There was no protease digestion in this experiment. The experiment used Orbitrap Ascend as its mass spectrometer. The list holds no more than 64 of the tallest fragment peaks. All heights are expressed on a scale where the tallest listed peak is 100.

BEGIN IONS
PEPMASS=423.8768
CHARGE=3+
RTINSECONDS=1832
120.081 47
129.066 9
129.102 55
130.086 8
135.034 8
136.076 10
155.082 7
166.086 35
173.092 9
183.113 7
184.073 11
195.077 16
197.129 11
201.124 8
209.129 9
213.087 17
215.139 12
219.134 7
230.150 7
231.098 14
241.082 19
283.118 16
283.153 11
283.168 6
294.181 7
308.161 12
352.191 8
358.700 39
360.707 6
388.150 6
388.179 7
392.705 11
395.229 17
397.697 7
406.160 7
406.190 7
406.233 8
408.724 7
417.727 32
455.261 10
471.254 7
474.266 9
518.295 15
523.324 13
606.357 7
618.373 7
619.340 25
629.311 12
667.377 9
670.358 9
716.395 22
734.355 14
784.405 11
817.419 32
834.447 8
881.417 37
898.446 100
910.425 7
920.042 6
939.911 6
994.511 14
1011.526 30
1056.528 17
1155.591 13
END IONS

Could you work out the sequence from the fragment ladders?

At charge 3+, a precursor m/z of 423.8768 gives a neutral mass of 1268.609 Da.

y series, read from the C-terminus, beginning at water plus a proton (19.018):
y1 166.086: +147.068 = F
y2 294.181: +128.095 = K
y3 395.229: +101.048 = T
y4 523.324: +128.095 = K
y5 670.358: +147.034 = M(+15.99)
y6 784.405: +114.047 = N
y7 898.446: +114.041 = N
y8 1011.526: +113.080 = L/I
MH+ minus the last y ion: 258.09 = possibly E + E

The steps fix [258.09 Da]LNNM[Oxidation]KTKF, where a mass stands for residues that they leave open. Read L as L or I.

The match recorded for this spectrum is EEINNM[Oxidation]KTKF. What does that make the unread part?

The gap of 258.09 is EE, calculated 258.085.
The peptide's calculated mass is 1268.607 Da.

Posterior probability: 99%
Annotation: 898.446 is y7, 120.081 is imm F, 881.417 is y7-NH3, 166.086 is y1, 1011.526 is y8, 241.082 is b2-H2O, 395.229 is y3, 231.098 is a2, 994.511 is y8-NH3, 523.324 is y4, 392.705 is y6(2+), 784.405 is y6, 670.358 is y5, 834.447 is y7-CH4SO, 606.357 is y5-CH4SO, 294.181 is y2, 360.707 is y6-CH4SO(2+)